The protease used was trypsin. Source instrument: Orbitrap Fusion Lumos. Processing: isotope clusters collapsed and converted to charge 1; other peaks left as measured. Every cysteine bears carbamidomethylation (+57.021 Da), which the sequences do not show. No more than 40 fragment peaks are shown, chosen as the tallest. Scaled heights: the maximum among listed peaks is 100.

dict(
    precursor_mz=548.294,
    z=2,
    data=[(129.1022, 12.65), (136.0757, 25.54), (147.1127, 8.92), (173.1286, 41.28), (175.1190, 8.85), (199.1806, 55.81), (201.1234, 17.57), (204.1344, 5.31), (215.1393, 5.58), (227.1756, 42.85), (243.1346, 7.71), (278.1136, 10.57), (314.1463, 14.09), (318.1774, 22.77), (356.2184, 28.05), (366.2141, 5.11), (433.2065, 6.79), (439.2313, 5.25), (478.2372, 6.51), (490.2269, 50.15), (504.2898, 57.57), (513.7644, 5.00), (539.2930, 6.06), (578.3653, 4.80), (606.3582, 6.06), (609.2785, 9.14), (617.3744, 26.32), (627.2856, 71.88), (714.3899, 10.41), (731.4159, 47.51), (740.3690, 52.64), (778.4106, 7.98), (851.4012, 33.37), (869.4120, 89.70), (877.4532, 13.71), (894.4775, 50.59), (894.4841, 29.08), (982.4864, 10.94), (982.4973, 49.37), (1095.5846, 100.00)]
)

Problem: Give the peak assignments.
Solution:
mz,ion
147.11,y1
204.13,y2
318.18,y4
433.21,y5
490.23,y6
627.29,y7
314.15,y7^2+
740.37,y8
869.41,y9
982.50,y10
227.18,b2
356.22,b3
606.36,b5
778.41,b7
129.10,y1-18
609.28,y7-18
851.40,y9-18
199.18,a2
578.37,a5
539.29,p-18^2+
1095.58,p
215.14,LE-28 internal
243.13,LE internal

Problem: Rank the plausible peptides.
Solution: LLELHGDGGGK, confident

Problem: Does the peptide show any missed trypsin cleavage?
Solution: Count: 0.

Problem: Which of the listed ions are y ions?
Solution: y1, y2, y4, y5, y6, y7, y8, y9 and y10.